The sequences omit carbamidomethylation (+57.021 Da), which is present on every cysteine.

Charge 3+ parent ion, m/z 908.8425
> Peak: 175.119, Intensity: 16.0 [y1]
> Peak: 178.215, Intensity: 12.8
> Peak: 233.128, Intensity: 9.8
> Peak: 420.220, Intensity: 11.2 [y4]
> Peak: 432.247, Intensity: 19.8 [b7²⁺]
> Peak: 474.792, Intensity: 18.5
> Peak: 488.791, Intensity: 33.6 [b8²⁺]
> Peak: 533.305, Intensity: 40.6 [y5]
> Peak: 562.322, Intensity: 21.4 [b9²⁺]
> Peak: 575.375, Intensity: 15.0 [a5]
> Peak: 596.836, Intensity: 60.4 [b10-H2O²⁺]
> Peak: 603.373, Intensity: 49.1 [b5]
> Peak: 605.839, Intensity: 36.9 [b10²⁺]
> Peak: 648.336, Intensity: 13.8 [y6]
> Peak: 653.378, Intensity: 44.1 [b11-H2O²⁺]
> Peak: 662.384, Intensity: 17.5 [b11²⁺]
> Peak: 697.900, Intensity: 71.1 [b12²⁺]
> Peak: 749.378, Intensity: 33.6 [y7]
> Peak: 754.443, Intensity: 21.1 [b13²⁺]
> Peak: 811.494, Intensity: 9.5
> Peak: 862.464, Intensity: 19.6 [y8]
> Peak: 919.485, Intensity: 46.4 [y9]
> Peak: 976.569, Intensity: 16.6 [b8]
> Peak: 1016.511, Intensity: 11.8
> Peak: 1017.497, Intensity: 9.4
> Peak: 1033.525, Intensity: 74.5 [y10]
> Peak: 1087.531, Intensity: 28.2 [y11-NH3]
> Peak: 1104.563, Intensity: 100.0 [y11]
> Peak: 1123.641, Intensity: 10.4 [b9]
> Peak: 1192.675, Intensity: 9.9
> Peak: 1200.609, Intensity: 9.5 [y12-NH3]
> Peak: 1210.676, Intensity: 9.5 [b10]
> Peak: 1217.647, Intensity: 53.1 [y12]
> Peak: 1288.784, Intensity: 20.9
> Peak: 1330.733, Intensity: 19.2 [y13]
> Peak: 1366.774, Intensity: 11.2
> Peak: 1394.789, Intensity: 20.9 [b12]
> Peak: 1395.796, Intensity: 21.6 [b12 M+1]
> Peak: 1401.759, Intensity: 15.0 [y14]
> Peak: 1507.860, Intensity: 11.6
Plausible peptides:
1. LRPHVPYLFSLALLANGLTDLSSAR: 99%
PTMs: none | Formula: C125H202N34O34 | Theoretical neutral mass: 2723.5123 Da | Precursor error: -2.4 ppm | Bond coverage: 17 of 24 | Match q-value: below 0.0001 | Protein: Monocarboxylate transporter 3 (SLC16A8, O95907) | Location: 315-339 | Taxon: Homo sapiens | Order taken from the database: L1-V5, P6-Y7, S22-A24

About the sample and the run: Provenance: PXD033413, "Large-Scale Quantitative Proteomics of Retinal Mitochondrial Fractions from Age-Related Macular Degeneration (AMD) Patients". The sample was sourced from Homo sapiens. Experimental condition: material: retinal pigment epithelium, organelle-enriched fraction; clinical group: early AMD (Minnesota Grading System stage 2). Digestion was done with trypsin. Instrument used: Orbitrap Fusion Lumos.